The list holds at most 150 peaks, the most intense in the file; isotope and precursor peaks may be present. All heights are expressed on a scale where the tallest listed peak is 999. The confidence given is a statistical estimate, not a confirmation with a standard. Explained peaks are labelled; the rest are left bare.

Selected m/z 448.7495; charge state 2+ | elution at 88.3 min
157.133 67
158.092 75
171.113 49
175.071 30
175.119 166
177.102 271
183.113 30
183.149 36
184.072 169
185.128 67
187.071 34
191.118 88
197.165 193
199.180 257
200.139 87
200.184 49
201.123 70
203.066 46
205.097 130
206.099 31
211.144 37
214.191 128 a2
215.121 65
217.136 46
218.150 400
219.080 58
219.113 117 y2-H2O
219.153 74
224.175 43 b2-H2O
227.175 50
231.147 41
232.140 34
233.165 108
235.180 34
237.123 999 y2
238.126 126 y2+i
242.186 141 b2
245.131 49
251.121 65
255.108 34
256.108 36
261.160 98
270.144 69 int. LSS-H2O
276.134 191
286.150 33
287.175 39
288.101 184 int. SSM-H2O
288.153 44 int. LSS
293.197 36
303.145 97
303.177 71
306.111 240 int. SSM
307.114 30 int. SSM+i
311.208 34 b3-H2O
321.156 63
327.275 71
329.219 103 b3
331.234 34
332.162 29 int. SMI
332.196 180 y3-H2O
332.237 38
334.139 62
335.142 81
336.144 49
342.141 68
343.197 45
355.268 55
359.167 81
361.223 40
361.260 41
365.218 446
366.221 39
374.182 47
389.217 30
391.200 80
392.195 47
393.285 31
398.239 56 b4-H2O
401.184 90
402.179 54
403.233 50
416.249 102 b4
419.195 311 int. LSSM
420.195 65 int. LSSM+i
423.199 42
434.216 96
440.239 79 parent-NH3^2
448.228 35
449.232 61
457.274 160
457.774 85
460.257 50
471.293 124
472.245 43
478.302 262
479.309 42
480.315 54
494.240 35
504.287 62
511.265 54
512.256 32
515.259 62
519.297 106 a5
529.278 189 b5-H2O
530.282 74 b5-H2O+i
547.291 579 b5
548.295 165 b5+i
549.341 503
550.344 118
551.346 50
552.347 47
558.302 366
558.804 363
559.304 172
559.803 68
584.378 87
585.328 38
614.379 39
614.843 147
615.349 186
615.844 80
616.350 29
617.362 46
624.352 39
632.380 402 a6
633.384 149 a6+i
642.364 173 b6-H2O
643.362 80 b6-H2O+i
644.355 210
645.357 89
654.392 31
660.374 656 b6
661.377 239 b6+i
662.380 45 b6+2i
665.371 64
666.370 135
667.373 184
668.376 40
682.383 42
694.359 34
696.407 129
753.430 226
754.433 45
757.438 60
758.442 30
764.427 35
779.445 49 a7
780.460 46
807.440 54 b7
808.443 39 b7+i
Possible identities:
#1 KLSSMIFA | 99%
Calculated mass: 895.4837 Da
Error: +0.8 ppm
Explained intensity: 37%
Protein match: Thioredoxin (SPO3423, Q5LMY9)
Location: 297-304
Organism: Ruegeria pomeroyi
Measured neutral mass: 895.484 Da
Likely interfering peptide: LLSDRLPLMAGR (3+, m/z 447.93): y1 175.119, b2 227.175, y2 232.140, y3 303.177, y4 434.216, y6 644.355, y7 757.438

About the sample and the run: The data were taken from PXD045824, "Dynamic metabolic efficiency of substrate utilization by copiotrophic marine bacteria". Species in the dataset: Alteromonas macleodii and Ruegeria pomeroyi DSS-3. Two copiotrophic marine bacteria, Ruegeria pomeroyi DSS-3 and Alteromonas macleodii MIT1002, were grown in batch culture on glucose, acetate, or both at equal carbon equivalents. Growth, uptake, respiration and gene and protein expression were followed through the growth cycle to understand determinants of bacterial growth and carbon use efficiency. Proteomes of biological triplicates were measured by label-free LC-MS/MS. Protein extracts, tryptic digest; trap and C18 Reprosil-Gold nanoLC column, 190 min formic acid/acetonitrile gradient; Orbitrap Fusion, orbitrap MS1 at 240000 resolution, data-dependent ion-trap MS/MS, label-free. Conditions of this sample: strain: DSS-3; material: cells; medium: acetate. Peptides were produced with trypsin as the protease. Instrument for these spectra: Orbitrap Fusion.